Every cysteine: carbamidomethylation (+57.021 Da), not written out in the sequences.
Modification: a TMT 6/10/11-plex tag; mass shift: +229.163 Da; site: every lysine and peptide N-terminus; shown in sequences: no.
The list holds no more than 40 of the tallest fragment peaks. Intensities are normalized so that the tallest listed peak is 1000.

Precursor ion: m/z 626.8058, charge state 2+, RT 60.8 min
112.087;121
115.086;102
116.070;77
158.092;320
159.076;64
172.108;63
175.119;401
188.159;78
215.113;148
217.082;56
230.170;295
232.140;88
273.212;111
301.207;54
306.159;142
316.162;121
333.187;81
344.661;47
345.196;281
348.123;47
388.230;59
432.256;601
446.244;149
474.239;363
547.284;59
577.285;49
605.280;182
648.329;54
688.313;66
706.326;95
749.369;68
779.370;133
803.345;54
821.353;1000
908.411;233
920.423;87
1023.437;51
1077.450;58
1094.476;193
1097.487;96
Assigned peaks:
ion	m/z
imm R-NH3	112.087
y1-NH3	158.092
int TG	159.076
y1	175.119
y2-NH3	215.113
int TD	217.082
cleaved tag	230.170
y2	232.140
y3-NH3	316.162
y3	333.187
b1	345.196
int MTD	348.123
y4	432.256
a2	446.244
b2	474.239
y5	547.284
a3	577.285
b3	605.280
y6	648.329
b4-H2O	688.313
b4	706.326
y7	779.370
b5-H2O	803.345
b5	821.353
y8	908.411
b6	920.423
Candidates, best first:
- DEMTDVTGR: confident
Modified residues: only the fixed ones | Molecular formula: C47[13C]4H86N13[15N]O20S | Explained intensity: 81% | Bond coverage: 8 of 8 | From protein: Protein argonaute-2 (AGO2, Q9UKV8) | Position in protein: 403-411 | Species: Homo sapiens | Measured neutral mass: 1251.597 Da

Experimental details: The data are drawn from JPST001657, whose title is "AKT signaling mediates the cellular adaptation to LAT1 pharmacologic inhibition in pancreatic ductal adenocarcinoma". The sample was obtained from Homo sapiens. Recorded for this sample: strain: MIA PaCa-2; material: cells. The digest was prepared with trypsin. Measured on Q Exactive.